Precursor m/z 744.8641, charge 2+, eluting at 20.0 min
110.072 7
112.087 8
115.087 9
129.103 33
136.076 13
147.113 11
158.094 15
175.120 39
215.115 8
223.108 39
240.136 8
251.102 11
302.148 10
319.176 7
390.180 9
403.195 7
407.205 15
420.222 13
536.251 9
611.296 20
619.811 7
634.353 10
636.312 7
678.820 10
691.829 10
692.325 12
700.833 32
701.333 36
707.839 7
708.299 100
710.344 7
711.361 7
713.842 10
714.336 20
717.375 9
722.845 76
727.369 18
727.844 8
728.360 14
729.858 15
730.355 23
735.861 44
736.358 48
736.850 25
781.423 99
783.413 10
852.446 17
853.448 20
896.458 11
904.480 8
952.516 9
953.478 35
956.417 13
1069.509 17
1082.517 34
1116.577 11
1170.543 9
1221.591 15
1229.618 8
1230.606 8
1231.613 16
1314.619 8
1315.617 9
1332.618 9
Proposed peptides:
- SYREGDFTLTSGR - secure, 99%
Calculated mass: 1487.7005 Da
Matched intensity: 60%
Protein's organism: Nitratidesulfovibrio vulgaris
Stretches of unproven order: S11-G12
Ions assigned: 112.087 imm(R-NH3); 136.076 imm(Y); 158.094 y1-NH3+; 175.120 y1+; 215.115 y2-NH3+; 223.108 a2+; 251.102 b2+; 302.148 y3-NH3+; 319.176 y3+; 390.180 b3-NH3+; 403.195 y4-NH3+; 407.205 b3+; 420.222 y4+; 536.251 b4+; 611.296 y11-NH3++; 619.811 y11++; 634.353 y6+; 692.325 y12-H2O++; 701.333 y12++; 708.299 b6+; 735.861 precursor-H2O++; 736.358 precursor-NH3++; 781.423 y7+; 896.458 y8+; 953.478 y9+; 956.417 b8+; 1069.509 b9+; 1082.517 y10+; 1170.543 b10+; 1221.591 y11-NH3+; 1314.619 b12+; 1315.617 b12+ isotope

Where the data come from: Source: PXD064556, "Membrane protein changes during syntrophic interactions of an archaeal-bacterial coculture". Organisms in this study: Nitratidesulfovibrio vulgaris str. Hildenborough and Methanococcus maripaludis S2. Conditions of this sample: material: whole cells; medium: CCMA medium, anaerobic, 37 °C; time: stationary phase. Digestion was done with trypsin. MS2 spectra: HCD, acquired on Orbitrap Exploris 480.